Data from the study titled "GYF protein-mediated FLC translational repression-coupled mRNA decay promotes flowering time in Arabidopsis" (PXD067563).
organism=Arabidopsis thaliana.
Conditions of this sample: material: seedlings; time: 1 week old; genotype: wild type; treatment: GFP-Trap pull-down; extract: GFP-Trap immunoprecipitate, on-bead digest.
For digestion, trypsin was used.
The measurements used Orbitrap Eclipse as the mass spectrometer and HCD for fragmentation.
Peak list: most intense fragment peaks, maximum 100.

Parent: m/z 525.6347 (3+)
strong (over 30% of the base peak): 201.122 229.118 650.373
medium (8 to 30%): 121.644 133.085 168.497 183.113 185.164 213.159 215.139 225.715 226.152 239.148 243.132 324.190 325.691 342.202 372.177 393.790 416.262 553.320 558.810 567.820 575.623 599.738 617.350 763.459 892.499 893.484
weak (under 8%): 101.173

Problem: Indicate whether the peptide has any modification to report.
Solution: Negative.

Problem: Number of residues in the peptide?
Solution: The peptide is 13 residues long.

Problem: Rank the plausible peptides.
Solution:
#1 EVLVELELPHIQR (99%)

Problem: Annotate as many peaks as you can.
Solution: 185.164 -> int VL-CO | 201.122 -> a2 | 213.159 -> int VL | 215.139 -> int EL-CO | 229.118 -> b2 | 243.132 -> int EL | 324.190 -> b3-H2O | 325.691 -> y5++ | 342.202 -> b3 | 372.177 -> int ELE | 416.262 -> y3 | 553.320 -> y4 | 558.810 -> y9-H2O++ | 567.820 -> y9++ | 617.350 -> y10++ | 650.373 -> y5 | 763.459 -> y6 | 892.499 -> y7